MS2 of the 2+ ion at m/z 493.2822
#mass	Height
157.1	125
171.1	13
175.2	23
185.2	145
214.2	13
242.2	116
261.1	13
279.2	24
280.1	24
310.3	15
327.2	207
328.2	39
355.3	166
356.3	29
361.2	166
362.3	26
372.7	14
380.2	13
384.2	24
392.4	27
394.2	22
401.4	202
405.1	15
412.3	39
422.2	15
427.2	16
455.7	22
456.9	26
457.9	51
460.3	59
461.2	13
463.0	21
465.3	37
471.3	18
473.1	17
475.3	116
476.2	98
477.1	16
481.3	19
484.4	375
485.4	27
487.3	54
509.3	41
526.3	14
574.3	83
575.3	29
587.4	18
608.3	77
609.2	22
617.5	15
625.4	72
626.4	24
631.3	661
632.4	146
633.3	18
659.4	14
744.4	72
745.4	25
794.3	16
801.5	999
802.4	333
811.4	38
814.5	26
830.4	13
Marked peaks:
801.5,y7
631.3,y5
484.4,precursor-H2O^2
802.4,y7 13C
327.2,a4
401.4,y7^2
355.3,b4
361.2,y2
632.4,y5 13C
185.2,b2
157.1,a2 or y1-H2O
242.2,b3
574.3,y4
608.3,b7-NH3
744.4,y6
625.4,b7
460.3,y3
457.9,y8^2
509.3,b6-NH3
412.3,b5
811.4,b8
575.3,y4 13C
356.3,b4 13C
362.3,y2 13C
745.4,y6 13C
384.2,a5
626.4,b7 13C
175.2,y1
609.2,b7-NH3 13C
394.2,b5-H2O
526.3,b6
461.2,y3 13C
Candidates, best first:
* AIGLGNVWR	0.99
Elemental formula: C45H72N14O11; Calculated monoisotopic mass: 984.5505 Da; Mass error: -0.7 ppm; Intensity explained: 84%; Backbone bonds with an ion: 8 of 8; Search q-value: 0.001; Observed mass: 984.550 Da; Order taken from the database: none

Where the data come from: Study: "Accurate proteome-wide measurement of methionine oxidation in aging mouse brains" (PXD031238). Sampled organism(s): Mus musculus. Sample conditions: strain: C57BL/6; material: brain cortex. Enzyme used for proteolysis: trypsin. The fragmentation method was CID, and the measurements were made on Orbitrap Fusion Lumos. The fragment scans are low resolution (about ±0.5 m/z).